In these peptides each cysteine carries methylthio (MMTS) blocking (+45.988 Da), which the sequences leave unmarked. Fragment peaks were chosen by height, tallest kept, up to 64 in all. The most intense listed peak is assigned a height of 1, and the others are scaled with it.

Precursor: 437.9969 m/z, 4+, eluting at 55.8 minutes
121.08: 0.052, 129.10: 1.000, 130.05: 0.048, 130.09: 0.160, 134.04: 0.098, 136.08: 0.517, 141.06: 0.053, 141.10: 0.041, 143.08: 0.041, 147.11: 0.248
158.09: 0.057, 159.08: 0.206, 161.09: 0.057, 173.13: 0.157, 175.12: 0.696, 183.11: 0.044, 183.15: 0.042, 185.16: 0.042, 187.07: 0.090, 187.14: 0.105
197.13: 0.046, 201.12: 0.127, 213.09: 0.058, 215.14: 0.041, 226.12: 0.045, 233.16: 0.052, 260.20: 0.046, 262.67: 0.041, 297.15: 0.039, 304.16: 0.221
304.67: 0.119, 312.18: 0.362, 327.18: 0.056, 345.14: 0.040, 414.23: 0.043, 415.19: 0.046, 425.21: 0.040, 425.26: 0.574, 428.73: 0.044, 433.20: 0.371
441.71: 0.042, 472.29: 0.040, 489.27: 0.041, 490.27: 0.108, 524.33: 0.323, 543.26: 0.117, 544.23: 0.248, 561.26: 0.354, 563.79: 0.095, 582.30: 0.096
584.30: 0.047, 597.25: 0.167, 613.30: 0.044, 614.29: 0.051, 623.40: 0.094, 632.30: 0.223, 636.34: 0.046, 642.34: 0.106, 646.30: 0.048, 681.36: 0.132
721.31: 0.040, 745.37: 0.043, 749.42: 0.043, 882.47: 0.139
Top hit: KGEVEVKPN[+0.9840]GSVVIHR, probability 0.90
Mods: deamidation on N9
Monoisotopic mass: 1747.9581 Da
Mass error: +0.2 ppm
Intensity explained: 29%
What each peak is:
| m/z | ion |
|---|---|
| 175.12 | y1 |
| 312.18 | y2 |
| 425.26 | y3 |
| 524.33 | y4 |
| 262.67 | y4++ |
| 623.40 | y5 |
| 490.27 | y9++ |
| 327.18 | y9+++ |
| 414.23 | b4 |
| 642.34 | b6 |
| 563.79 | b11++ |
| 158.09 | y1-NH3 |
| 297.15 | b3-H2O |

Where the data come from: The analysed material came from Saccharomyces cerevisiae. Experimental condition: material: whole cell lysate, affinity pulldown eluate; medium: YPD; time: mid-exponential phase. The proteins had been digested by trypsin. Source instrument: Q Exactive.